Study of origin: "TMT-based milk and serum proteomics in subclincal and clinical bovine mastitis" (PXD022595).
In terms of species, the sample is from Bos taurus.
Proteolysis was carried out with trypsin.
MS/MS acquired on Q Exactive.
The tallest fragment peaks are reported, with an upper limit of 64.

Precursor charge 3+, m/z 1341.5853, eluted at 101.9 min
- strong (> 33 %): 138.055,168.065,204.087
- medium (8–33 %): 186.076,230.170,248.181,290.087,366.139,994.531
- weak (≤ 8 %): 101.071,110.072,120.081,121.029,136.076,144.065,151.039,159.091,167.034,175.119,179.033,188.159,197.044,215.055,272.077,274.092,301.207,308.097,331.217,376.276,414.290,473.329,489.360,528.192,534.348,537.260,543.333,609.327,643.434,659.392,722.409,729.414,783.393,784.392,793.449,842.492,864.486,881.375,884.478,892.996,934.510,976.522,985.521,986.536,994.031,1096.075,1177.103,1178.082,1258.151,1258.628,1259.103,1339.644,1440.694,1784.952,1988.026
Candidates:
#1 (tmt)-TFMLAASWN(HexNAc4Hex5NeuGc2)GTK(tmt) via the M+1 peak (highly likely)
PTMs: a TMT 6/10/11-plex tag on the N-terminus, an N-glycan of composition HexNAc4Hex5NeuGc2 on N9 and a TMT 6/10/11-plex tag on K12 | Chemical formula: C160[13C]8H267N23[15N]2O84S | Theoretical neutral mass: 4020.7319 Da | Explained intensity: 81% | Neutral mass: 4021.734 Da (M+1 peak) | Order not shown by the fragments: F2-M3, S7-N9, G10-T11
Fragment annotation: y1 at 376.276, y3 at 534.348, b1 at 331.217, b3 at 609.327, b4 at 722.409, b5 at 793.449, b6 at 864.486, HexNAc fragment at 138.055, HexNAc fragment at 144.065, HexNAc-2H2O at 168.065, HexNAc-H2O at 186.076, HexNAc at 204.087, NeuGc-H2O at 290.087, NeuGc at 308.097, HexHexNAc at 366.139, Hex2HexNAc at 528.192, Y0++ at 892.996, Y1++ at 994.531, Y2++ at 1096.075, Y3++ at 1177.103, imm F at 120.081, imm W at 159.091, tag ion at 230.170